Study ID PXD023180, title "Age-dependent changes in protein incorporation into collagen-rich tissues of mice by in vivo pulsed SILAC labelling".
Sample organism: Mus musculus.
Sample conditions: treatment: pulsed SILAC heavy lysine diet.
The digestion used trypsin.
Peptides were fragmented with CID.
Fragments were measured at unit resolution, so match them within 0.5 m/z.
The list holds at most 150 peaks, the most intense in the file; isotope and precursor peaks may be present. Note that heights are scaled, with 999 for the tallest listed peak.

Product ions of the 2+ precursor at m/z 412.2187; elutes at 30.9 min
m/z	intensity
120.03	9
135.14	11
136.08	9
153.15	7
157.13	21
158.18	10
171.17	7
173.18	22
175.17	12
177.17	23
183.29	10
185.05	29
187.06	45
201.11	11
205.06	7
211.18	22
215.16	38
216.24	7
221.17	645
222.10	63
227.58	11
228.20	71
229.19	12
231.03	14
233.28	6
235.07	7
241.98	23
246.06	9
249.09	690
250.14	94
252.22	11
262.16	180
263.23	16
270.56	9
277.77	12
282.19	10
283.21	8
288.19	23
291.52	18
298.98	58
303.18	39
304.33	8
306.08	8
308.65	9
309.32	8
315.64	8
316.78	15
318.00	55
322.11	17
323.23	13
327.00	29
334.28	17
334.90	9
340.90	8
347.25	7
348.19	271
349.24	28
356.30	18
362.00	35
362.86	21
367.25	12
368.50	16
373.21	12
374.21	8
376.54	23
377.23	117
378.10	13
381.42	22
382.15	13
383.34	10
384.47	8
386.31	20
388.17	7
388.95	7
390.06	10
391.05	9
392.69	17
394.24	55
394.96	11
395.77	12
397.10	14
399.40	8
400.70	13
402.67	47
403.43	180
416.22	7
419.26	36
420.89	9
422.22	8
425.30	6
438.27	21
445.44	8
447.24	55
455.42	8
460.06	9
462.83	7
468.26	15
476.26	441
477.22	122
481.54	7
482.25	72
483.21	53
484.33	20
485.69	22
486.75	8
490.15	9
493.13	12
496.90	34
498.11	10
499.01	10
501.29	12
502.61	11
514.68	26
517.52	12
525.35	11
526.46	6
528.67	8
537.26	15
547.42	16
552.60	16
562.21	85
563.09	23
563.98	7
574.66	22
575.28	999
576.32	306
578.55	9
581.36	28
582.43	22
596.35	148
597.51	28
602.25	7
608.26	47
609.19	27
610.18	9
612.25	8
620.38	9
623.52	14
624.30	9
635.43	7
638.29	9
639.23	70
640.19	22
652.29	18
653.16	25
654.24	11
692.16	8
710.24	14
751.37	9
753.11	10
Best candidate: TFVVDSR - very strong
PTMs: none
Chemical formula: C36H58N10O12
Calculated mass: 822.4236 Da
Share of listed intensity explained: 63%
Bonds covered: 4 of 6
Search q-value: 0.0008
Measured neutral mass: 822.423 Da
Stretches of unproven order: T1-F2, S6-R7
Labelled peaks: 262.16 y2 | 377.23 y3 | 476.26 y4 | 575.28 y5 | 288.19 y5++ | 249.09 b2 | 348.19 b3 | 447.24 b4 | 562.21 b5 | 157.13 y1-H2O | 221.17 a2 | 419.26 a4 | 403.43 prec-H2O++ | 378.10 y3 M+1 | 477.22 y4 M+1 | 563.09 b5 M+1 | 576.32 y5 M+1